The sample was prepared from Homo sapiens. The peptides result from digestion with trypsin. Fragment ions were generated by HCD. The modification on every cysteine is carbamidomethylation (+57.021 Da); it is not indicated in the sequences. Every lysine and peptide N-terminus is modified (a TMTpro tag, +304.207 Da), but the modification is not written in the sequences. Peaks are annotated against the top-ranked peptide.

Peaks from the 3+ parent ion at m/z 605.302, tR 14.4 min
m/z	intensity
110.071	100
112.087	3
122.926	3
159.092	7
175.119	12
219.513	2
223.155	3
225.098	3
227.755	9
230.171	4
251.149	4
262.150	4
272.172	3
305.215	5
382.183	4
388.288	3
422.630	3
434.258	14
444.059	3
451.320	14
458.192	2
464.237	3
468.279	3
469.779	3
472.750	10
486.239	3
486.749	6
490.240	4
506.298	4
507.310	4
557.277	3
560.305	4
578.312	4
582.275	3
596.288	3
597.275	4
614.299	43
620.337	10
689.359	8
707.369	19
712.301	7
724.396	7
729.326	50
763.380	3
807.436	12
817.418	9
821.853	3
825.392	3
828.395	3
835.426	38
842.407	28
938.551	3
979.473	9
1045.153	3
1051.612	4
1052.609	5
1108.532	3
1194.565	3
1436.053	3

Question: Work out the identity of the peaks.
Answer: y1+ +R at 175.119, y2+ +S at 262.150, y4+ +SH at 486.239, y5+ +A at 557.277, y6+ +G at 614.299, y7+ +N(+0.98) at 729.326, y8+ +I at 842.407, y9+ +H at 979.473, y9++ at 490.240, y11+ +SQ at 1194.565, b1+ +E at 434.258, b2+ +W at 620.337, b3+ +S at 707.369, b4+ +Q at 835.426, b5++ +H at 486.749, y3-NH3+ at 382.183, y6-H2O+ at 596.288, y6-NH3+ at 597.275, y7-NH3+ at 712.301, y8-NH3+ at 825.392, b3-H2O+ at 689.359, b4-H2O+ at 817.418, a4+ at 807.436, int HI-CO at 223.155, int SH at 225.098, int HI at 251.149, imm. H at 110.071, imm. R-NH3 at 112.087, imm. W at 159.092, intact tag at 305.215

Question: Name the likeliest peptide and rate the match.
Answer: EWSQHIN(+0.98)GASHSR
ID confidence: almost certain
Runners-up: none

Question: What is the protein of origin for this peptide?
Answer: Matrin-3 (MATR3, P43243), residues 305 to 317.

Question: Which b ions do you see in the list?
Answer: b1, b2, b3, b4 and b5.